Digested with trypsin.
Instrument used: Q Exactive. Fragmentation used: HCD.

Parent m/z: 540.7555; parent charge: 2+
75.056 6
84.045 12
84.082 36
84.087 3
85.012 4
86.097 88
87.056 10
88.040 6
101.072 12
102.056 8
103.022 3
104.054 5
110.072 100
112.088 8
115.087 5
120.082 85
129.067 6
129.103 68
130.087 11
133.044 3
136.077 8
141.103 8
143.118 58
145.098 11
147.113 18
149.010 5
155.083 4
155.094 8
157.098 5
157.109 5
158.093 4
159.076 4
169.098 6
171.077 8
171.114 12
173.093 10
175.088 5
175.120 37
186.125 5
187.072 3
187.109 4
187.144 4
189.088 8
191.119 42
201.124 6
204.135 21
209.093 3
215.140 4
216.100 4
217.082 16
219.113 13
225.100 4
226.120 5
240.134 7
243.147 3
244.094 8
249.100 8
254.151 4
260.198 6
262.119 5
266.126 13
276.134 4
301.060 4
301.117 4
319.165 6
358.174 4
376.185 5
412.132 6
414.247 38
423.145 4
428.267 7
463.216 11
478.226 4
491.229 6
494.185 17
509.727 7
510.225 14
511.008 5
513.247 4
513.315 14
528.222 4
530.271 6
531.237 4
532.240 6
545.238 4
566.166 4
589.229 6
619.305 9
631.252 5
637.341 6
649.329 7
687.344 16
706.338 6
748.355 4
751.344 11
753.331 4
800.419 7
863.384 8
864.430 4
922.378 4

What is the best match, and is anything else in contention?
1. TDISNEM(ox)VR [95%]

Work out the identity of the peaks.
175.120: y1, 751.344: y6, 864.430: y7, 217.082: b2, 157.109: y1-H2O, 158.093: y1-NH3, 687.344: y6-CH4SO, 189.088: a2, 532.240: parent-NH3(2+), 84.045: Imm-E-H2O, 86.097: Imm-L/I, 87.056: Imm-N, 88.040: Imm-D, 102.056: Imm-E, 104.054: Imm-M, 112.088: Imm-R-NH3

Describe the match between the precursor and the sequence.
By calculation the m/z is 540.7531, which means an error of +4.4 ppm.

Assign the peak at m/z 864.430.
You are looking at y7 at m/z 864.430, which corresponds to the last 7 residues (ISNEMVR), charge 1+.